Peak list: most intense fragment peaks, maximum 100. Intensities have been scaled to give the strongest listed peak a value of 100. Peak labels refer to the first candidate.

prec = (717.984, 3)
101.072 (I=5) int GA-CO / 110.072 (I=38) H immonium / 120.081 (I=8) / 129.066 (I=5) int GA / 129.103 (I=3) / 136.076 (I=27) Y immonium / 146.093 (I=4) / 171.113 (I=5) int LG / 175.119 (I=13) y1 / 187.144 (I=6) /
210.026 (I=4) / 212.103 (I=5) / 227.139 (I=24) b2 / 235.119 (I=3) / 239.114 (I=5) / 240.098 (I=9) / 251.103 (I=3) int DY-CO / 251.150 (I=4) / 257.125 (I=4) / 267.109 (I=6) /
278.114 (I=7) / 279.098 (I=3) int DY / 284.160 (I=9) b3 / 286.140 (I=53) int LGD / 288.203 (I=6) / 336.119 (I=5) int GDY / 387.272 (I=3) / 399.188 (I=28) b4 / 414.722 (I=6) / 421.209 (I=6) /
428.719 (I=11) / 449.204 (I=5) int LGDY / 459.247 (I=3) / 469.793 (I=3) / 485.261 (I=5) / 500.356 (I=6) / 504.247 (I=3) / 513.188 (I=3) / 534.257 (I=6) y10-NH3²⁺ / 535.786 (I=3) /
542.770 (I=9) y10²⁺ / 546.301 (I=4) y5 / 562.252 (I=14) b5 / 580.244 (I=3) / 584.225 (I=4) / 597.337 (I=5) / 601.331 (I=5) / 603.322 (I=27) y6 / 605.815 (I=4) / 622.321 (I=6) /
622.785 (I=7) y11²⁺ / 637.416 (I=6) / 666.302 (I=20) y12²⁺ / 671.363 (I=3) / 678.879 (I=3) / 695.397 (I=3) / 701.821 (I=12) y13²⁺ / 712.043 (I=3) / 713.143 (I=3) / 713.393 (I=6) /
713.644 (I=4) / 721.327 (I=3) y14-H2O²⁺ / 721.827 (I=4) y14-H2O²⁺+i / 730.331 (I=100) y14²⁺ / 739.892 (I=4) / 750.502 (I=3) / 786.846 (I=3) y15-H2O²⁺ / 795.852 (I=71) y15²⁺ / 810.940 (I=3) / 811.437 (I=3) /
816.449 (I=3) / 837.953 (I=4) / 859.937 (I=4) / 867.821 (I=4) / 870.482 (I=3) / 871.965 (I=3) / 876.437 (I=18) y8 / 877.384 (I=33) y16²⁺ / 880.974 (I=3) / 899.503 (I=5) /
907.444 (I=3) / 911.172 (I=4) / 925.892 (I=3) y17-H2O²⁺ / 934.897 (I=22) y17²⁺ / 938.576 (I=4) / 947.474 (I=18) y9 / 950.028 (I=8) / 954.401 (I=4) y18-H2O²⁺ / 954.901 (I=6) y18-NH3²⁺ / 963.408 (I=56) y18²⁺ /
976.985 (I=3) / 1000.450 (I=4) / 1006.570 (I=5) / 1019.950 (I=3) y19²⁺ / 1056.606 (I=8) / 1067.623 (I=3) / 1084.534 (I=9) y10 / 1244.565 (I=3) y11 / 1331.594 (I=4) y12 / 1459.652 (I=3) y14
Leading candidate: [Acetyl]-ALGDYMGASC[Carbamidomethyl]HAC[Carbamidomethyl]IGGTNVR (confidence 0.99)
Chemical formula: C87H138N28O30S3
Explained intensity: 72%
Bond coverage: 15 of 19
Protein's organism: Homo sapiens
Neutral mass: 2150.930 Da

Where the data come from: The sample was taken from Homo sapiens. Experimental condition: strain: U2OS; material: cells; method: Q Exactive HF; fraction: F5. MS2 fragmentation method: HCD.